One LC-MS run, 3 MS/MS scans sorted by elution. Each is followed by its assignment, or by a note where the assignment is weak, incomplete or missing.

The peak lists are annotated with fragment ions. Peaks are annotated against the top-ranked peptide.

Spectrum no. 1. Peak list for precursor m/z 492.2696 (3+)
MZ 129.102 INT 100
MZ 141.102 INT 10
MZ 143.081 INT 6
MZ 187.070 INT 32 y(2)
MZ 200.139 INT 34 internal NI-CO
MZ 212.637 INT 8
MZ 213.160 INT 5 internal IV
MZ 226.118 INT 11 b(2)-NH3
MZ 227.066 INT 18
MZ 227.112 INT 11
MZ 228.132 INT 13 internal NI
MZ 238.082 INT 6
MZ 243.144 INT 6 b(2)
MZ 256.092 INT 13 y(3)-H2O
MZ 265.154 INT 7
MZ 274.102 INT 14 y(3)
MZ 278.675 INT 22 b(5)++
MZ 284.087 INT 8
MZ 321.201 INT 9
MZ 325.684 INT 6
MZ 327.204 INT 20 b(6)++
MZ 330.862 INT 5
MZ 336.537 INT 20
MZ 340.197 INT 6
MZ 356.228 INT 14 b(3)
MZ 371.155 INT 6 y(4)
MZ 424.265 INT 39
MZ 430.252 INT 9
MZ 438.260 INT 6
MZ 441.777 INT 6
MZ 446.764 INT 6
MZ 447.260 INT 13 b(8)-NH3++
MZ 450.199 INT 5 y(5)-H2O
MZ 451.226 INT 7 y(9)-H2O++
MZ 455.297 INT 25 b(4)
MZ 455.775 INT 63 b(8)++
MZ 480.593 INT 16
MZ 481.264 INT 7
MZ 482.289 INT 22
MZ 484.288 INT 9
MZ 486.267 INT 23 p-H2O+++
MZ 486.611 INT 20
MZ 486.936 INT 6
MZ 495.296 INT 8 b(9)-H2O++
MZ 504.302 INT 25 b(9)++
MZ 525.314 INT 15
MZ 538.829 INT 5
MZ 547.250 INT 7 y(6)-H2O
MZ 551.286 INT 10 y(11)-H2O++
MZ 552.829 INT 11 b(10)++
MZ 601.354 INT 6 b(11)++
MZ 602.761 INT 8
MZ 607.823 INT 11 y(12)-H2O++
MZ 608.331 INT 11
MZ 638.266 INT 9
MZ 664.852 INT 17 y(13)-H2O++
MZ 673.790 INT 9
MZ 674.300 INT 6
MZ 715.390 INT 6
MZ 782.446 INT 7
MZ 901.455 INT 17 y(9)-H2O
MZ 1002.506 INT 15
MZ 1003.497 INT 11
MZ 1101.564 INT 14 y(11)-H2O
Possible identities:
#1 KNIVTPRTPPPSQ[Ammonia-loss]G: medium, 70%
Observed mass: 1473.787 Da

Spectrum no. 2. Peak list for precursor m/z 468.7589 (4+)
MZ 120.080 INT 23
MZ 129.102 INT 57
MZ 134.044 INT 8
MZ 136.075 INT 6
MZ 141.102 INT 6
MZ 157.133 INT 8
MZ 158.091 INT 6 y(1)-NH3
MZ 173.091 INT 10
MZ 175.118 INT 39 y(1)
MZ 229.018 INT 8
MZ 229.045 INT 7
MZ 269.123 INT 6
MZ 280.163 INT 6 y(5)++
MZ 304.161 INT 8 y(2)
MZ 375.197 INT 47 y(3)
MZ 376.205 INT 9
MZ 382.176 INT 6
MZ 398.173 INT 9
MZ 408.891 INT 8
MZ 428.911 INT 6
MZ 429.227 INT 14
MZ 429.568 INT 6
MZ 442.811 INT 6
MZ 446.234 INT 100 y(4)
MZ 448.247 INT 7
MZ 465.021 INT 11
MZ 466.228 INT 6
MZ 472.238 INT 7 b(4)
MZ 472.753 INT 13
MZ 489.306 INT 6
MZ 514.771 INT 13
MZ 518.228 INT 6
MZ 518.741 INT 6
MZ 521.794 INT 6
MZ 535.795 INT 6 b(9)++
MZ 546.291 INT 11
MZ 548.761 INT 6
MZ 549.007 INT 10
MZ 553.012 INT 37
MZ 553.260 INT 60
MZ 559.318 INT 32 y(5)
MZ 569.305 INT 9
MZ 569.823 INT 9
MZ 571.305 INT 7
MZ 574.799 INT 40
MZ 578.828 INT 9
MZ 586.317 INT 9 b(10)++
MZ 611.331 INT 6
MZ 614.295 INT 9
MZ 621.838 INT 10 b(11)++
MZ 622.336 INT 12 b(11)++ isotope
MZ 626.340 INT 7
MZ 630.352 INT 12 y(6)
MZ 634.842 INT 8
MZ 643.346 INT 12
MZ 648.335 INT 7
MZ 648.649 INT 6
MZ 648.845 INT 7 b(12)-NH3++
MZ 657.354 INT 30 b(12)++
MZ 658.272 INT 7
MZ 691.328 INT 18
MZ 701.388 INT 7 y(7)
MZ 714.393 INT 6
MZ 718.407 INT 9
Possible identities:
#1 KDIDGK[Carbamidomethyl]KDITAALAAER: low, 40%
#2 KDIDGKK[Carbamidomethyl]DITAALAAER: very low, 10%
#3 KDIDGKKD[Carbamidomethyl]ITAALAAER: very low, 10%
#4 KD[Carbamidomethyl]IDGKKDITAALAAER: very low, 5%
Positional isomers that this scan does not fully resolve.
Observed mass: 1871.006 Da

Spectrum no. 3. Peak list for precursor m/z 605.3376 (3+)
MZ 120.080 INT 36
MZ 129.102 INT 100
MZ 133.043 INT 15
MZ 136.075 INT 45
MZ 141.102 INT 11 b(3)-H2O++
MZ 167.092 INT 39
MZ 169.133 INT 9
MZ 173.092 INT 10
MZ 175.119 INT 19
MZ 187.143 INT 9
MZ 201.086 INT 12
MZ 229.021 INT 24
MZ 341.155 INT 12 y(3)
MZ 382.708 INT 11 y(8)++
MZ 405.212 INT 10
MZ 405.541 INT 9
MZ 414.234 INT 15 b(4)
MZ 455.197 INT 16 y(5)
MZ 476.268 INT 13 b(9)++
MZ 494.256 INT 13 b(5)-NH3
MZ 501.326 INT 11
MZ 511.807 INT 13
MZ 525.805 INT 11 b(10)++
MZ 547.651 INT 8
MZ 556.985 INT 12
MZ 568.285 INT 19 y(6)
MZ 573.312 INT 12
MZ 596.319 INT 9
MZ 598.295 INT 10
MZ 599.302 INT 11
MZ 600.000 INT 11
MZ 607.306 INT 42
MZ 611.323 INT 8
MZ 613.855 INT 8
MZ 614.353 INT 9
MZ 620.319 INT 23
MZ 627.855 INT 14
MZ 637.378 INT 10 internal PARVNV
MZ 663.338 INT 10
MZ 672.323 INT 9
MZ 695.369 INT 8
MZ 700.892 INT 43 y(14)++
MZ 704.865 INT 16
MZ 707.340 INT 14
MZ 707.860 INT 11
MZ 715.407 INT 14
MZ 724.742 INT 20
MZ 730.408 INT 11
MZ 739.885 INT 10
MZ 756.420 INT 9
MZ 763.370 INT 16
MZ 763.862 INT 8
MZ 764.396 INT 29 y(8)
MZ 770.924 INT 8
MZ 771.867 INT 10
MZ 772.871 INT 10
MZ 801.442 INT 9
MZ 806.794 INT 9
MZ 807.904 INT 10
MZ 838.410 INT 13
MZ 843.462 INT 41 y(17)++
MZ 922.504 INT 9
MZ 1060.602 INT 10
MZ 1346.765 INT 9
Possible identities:
#1 KGLDPARVNVPVIGGH[Carbamidomethyl]AG: low, 40%
Observed mass: 1812.991 Da

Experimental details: Sample organism: Homo sapiens. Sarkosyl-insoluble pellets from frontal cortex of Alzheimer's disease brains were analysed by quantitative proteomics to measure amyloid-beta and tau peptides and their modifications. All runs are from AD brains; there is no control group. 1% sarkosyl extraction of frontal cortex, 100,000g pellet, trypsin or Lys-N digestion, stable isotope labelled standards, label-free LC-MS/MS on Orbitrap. The sample: material: frontal cortex; clinical group: Alzheimer's disease. Digestion was done with Lys-N. Peptides were fragmented with HCD and the spectra were recorded on Orbitrap Eclipse.